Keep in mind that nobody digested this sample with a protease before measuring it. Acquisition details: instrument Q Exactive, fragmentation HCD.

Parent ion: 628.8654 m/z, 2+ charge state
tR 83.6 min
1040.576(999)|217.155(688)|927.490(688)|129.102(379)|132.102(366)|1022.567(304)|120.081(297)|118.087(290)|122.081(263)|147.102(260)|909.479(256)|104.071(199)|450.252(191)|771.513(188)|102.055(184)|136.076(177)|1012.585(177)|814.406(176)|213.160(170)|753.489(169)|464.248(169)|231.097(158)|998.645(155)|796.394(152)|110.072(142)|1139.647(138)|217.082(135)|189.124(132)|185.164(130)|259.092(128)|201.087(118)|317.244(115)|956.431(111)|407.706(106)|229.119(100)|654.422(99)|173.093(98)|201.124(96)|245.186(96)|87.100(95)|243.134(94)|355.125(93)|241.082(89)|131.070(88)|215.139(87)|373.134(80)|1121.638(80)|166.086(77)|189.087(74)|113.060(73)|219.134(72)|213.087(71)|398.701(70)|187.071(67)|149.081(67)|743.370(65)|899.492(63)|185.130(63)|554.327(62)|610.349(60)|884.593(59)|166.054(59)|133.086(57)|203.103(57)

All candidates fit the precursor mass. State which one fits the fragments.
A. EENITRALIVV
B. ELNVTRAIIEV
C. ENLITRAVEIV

A. The counts of b and y ions that match are 14 for A, 3 for B and 2 for C.

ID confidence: 99%
Explained peaks: a1 = 102.06, y1 = 118.09, int AL = 185.13, int IV-CO = 185.16, int IV = 213.16, int IT = 215.14, y2 = 217.16, a2 = 231.10, b2-H2O = 241.08, b2 = 259.09, b3-H2O = 355.13, b3 = 373.13, b7-H2O 2+ = 398.70, b7 2+ = 407.71, b8 2+ = 464.25, b6 = 743.37, y7 = 771.51, b7-H2O = 796.39, b7 = 814.41, y8 = 884.59, a8 = 899.49, b8-H2O = 909.48, b8 = 927.49, y9 = 998.65, a9 = 1012.59, b9-H2O = 1022.57, b9 = 1040.58, b10-H2O = 1121.64, b10 = 1139.65